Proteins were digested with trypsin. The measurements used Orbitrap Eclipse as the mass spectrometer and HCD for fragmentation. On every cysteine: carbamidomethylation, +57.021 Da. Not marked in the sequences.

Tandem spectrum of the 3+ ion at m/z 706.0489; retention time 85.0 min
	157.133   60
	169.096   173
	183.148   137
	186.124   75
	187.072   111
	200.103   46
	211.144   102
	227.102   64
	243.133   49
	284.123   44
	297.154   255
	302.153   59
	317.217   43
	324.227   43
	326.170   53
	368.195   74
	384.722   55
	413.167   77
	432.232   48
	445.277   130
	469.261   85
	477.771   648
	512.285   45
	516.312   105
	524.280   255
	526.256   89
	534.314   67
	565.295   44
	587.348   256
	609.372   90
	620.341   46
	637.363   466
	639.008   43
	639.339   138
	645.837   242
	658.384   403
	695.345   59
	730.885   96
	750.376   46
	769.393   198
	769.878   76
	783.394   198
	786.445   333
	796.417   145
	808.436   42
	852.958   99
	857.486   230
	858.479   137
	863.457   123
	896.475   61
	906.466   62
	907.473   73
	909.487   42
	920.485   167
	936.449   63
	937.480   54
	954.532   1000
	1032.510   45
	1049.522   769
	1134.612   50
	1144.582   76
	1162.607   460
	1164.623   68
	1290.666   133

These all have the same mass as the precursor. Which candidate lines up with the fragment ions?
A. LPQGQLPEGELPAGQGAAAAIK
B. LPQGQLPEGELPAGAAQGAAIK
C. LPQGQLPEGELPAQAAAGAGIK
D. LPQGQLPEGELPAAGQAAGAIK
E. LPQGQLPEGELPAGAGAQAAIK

C. Matched b and y ions stand at 12 for A, 14 for B, 17 for C, 13 for D and 13 for E.

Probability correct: 98%
Annotation: 169.10 internal-PA, 183.15 a2+, 187.07 internal-EG, 200.10 internal-AQ, 211.14 b2+, 227.10 internal-PE, 243.13 internal-EL, 284.12 internal-PEG, 297.15 internal-PAQ, 317.22 y3+, 413.17 internal-PEGE, 445.28 y5+, 469.26 y11-NH3++, 477.77 y11++, 516.31 y6+, 524.28 b5+, 534.31 y12++, 587.35 y7+, 609.37 a6+, 620.34 b6-NH3+, 637.36 b6+, 658.38 y8+, 786.45 y9+, 857.49 y10+, 863.46 b8+, 920.49 b9+, 954.53 y11+, 1032.51 b10-NH3+, 1049.52 b10+, 1134.61 a11+, 1144.58 b11-H2O+, 1162.61 b11+